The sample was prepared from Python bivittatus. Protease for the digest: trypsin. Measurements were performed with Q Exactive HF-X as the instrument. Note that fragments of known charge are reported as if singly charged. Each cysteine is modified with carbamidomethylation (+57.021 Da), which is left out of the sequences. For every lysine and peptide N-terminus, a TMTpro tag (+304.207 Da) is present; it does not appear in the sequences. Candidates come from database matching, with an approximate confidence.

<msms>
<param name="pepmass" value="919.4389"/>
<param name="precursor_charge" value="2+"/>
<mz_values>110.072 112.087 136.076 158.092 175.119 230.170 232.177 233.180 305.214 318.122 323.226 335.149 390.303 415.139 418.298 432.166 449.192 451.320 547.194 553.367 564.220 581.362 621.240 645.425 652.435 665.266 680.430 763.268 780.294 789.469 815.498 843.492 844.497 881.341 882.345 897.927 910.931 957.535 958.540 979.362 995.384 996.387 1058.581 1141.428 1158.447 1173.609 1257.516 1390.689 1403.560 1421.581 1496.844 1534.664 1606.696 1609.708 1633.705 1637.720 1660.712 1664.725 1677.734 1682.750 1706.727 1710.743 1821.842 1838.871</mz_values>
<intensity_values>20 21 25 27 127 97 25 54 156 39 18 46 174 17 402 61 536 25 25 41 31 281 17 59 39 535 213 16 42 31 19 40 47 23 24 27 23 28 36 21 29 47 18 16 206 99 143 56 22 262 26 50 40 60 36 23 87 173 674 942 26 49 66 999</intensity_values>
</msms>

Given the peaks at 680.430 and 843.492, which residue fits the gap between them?
The peaks are 163.062 apart, matching tyrosine (Y) with residue mass 163.063.

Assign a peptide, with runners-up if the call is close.
LYVYNTDTDNCR
Assignment confidence: firm

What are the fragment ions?
112.087 = imm(R-NH3), 136.076 = imm(Y), 158.092 = y1-NH3, 175.119 = y1, 305.214 = cleaved tag, 318.122 = y2-NH3, 335.149 = y2, 390.303 = a1, 418.298 = b1, 432.166 = y3-NH3, 449.192 = y3, 547.194 = y4-NH3, 553.367 = a2, 564.220 = y4, 581.362 = b2, 652.435 = a3, 665.266 = y5, 680.430 = b3, 763.268 = y6-NH3, 780.294 = y6, 815.498 = a4, 843.492 = b4, 881.341 = y7, 882.345 = y7 isotope, 910.931 = precursor-NH3++, 957.535 = b5, 995.384 = y8, 1058.581 = b6, 1141.428 = y9-NH3, 1158.447 = y9, 1173.609 = b7, 1257.516 = y10, 1403.560 = y11-NH3

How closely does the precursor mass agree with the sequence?
Taking 919.4391 as the calculated m/z, the error equals -0.2 ppm.